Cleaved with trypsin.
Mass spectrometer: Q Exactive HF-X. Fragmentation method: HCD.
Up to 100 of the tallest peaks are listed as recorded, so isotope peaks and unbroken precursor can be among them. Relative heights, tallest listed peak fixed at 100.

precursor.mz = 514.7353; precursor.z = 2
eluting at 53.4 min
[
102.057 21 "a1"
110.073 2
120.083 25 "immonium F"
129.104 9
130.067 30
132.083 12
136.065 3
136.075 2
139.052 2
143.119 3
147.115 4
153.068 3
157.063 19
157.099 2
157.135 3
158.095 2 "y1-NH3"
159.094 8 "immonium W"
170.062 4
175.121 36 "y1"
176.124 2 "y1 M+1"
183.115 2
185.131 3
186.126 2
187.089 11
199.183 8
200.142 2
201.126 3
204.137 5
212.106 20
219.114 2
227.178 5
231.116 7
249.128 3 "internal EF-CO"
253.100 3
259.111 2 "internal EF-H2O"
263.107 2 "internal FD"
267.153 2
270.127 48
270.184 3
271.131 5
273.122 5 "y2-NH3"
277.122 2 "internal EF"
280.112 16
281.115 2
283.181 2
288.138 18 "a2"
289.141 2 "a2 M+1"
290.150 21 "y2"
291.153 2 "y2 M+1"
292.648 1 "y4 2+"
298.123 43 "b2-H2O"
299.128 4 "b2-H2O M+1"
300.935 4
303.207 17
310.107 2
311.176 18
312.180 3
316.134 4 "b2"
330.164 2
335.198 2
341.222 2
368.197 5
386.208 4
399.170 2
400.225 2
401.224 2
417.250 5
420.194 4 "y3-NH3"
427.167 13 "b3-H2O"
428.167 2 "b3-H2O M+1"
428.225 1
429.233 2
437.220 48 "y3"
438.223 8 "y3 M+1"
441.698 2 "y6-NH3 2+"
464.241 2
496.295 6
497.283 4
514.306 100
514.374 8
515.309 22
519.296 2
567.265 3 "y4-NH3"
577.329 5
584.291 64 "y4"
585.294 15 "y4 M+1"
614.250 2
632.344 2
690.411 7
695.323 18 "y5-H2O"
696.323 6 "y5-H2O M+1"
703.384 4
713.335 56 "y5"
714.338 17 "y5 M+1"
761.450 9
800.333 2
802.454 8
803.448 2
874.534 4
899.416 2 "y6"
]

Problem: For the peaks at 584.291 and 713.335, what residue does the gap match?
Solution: Subtraction gives 129.044, which matches the residue mass of glutamate (E) (129.043).

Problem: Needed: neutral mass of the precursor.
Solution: The value is 1027.456 Da, the product of (m/z − 1.00728) and 2.

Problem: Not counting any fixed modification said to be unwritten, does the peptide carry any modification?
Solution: No, none to report.

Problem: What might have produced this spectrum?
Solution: EWEFFDR
Confidence: 0.99

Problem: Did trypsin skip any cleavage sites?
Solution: Missed sites: 0.